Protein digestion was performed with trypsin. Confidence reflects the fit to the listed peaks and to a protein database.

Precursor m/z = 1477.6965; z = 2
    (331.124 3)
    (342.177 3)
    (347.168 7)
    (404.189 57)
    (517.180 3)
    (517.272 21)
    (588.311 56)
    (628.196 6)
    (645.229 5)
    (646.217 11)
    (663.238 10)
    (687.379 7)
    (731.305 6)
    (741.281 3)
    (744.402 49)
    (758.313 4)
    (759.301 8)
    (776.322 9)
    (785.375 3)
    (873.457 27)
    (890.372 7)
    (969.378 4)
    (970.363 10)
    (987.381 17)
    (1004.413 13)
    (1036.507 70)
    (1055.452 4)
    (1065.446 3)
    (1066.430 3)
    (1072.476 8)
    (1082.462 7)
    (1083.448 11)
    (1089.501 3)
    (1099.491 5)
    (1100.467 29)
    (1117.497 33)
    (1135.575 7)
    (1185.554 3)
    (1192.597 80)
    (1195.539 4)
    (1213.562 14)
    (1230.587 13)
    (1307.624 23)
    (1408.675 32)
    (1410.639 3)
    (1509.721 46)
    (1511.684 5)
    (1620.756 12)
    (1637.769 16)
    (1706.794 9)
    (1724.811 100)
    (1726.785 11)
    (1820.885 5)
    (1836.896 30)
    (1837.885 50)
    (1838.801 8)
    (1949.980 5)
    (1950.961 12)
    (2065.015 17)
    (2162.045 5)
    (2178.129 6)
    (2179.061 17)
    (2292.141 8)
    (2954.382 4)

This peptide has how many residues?
Its length is 29 residues.

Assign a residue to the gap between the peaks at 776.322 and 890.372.
Difference 114.050, in line with asparagine (N) (residue mass 114.043).

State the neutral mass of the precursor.
Mass (neutral) 2953.378 Da, computed as (m/z − 1.00728) × 2.

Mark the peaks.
{"347.168": "y3+ +GDR", "404.189": "y4+ +G", "517.272": "y5+ +I", "588.311": "y6+ +A", "687.379": "y7+ +V", "744.402": "y8+ +G", "1036.507": "y10+ +YE", "1135.575": "y11+ +V", "1192.597": "y12+ +G", "1307.624": "y13+ +D", "1408.675": "y14+ +T", "1509.721": "y15+ +T", "1637.769": "y16+ +Q", "1724.811": "y17+ +S", "1837.885": "y18+ +I", "1950.961": "y19+ +I", "2065.015": "y20+ +N", "2179.061": "y21+ +N", "2292.141": "y22+ +L", "663.238": "b7+", "776.322": "b8+ +L", "890.372": "b9+ +N", "1004.413": "b10+ +N", "1117.497": "b11+ +I", "1230.587": "b12+ +I", "1620.756": "y16-NH3+", "1706.794": "y17-H2O+", "1820.885": "y18-NH3+", "2162.045": "y21-NH3+", "645.229": "b7-H2O+", "646.217": "b7-NH3+", "758.313": "b8-H2O+", "759.301": "b8-NH3+", "987.381": "b10-NH3+", "1099.491": "b11-H2O+", "1100.467": "b11-NH3+", "1213.562": "b12-NH3+", "1089.501": "a11+", "2954.382": "precursor+", "331.124": "int. SNE", "342.177": "int. LNN"}

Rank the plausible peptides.
SGGMSNELNNIISQTTDGVYEGVAIGGDR - almost certain

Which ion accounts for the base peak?
The peak at m/z 1724.811 is assigned to y17+, which represents the last 17 residues (SQTTDGVYEGVAIGGDR), charge 1+.

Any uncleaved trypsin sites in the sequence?
No, none.